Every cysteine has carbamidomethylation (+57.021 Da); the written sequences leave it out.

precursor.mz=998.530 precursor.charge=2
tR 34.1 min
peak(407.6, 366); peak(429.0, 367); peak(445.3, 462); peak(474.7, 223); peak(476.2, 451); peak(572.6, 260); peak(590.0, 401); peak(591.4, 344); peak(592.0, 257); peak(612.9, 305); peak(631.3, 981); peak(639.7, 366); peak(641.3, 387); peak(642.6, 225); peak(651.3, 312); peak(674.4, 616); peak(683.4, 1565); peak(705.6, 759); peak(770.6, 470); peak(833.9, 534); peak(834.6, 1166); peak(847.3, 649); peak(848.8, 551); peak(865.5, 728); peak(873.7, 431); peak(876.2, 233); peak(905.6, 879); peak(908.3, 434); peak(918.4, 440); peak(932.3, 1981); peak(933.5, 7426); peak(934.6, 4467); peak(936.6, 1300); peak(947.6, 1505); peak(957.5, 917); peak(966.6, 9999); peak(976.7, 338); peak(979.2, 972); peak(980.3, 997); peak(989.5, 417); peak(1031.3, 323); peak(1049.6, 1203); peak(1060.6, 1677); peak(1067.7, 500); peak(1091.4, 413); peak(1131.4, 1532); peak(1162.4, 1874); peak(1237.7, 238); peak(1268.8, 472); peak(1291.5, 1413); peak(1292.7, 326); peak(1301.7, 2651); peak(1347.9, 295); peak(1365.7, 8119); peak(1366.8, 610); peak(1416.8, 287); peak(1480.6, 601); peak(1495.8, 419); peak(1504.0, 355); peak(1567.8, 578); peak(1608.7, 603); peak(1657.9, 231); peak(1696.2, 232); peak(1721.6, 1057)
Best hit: SVLESDPHALIEGM(ox)LIGAK
Posterior probability: 0.99
Chemical formula: C87H146N22O29S
Explained intensity: 42%
Cleavages seen: 12 of 18
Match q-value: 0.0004
Observed mass: 1995.045 Da
What each peak is:
ion	m/z
y13+	1365.7
b11+	1162.4
y10+	1060.6
y13++	683.4
y11+	1131.4
y9+	947.6
b12+	1291.5
b9+	936.6
b10+	1049.6
y8+	834.6
b16+	1721.6
b6+	631.3
y17++	905.6
y7+	705.6
b8+	865.5
b8-H2O+	847.3
y13+ isotope	1366.8
b15+	1608.7
y15+	1567.8
y12+	1268.8
b9-H2O+	918.4
b14+	1495.8
p-H2O++	989.5
b12+ isotope	1292.7

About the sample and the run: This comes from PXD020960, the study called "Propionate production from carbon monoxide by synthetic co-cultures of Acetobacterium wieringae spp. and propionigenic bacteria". Organisms in this study: Acetobacterium wieringae and Anaerotignum neopropionicum DSM 3847. Experimental condition: strain: Acetobacterium wieringae strain JM + Anaerotignum neopropionicum DSM 3847; material: cell pellet; treatment: carbon monoxide with 20 mM acetate; medium: basal medium with 1 mM formate, 0.1 g/L yeast extract, 20 mM acetate, CO/N2/CO2 (50:30:20) headspace; time: day 4; extract: SDS lysate, in-gel trypsin digest; fraction: gel slice 2. Enzymatic digestion was performed using trypsin. Spectra from LTQ Orbitrap, fragmentation method CID. Fragment m/z values are accurate only to about 0.5.